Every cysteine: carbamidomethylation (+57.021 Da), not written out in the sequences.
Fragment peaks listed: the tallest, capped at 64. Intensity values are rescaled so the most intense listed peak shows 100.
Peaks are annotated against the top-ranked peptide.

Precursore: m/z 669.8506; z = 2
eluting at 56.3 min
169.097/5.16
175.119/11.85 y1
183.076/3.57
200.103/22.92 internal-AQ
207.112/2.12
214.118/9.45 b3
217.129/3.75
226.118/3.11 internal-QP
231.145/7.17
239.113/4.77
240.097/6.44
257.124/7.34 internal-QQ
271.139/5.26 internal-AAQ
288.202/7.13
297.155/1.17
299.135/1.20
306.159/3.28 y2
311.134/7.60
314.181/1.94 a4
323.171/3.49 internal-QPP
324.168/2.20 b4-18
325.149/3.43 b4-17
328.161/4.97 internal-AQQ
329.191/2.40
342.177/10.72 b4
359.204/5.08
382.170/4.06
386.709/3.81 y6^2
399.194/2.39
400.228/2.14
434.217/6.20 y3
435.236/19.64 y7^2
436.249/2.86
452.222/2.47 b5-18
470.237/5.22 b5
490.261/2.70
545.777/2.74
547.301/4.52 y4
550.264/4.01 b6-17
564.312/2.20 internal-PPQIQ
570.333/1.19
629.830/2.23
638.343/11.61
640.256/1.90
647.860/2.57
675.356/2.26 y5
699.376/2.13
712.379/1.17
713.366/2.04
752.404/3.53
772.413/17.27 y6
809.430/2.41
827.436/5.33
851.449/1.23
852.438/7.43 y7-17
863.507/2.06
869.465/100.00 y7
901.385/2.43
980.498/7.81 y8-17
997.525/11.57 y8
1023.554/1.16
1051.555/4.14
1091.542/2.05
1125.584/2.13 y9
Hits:
1. AAAQQPPQIQMR: confident, 99%
PTMs: none | Precursor error: -0.6 ppm | Share of listed intensity explained: 70% | Bonds covered: 9 of 11 | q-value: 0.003 | Protein match: Protein-export protein SecB (secB, Q5LLN4) | Location: 7-18 | Protein's organism: Ruegeria pomeroyi | Measured neutral mass: 1337.687 Da | Order not fixed by the main ion series: none

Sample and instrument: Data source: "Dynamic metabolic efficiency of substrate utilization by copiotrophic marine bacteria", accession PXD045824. Species in the dataset: Alteromonas macleodii and Ruegeria pomeroyi DSS-3. Protein digestion was performed with trypsin. Mass spectrometer used: Orbitrap Fusion.